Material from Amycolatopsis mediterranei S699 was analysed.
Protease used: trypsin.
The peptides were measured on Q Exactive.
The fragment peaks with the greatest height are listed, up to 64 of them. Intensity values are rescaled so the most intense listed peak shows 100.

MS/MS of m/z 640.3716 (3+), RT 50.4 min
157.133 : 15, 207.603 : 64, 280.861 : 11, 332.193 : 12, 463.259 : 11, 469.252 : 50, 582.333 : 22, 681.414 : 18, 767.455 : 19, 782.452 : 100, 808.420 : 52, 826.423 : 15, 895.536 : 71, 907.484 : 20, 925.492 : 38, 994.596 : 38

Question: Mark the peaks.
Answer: 332.193 y4; 469.252 y5 +H; 582.333 y6 +L; 681.414 y7 +V; 782.452 y8 +T; 895.536 y9 +L; 994.596 y10 +V; 767.455 y15^2; 826.423 b7; 925.492 b8 +V; 463.259 b8^2; 808.420 b7-18; 907.484 b8-18

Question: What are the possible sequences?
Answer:
- EQKPTLEVVLTVLHAGGK, probability 99%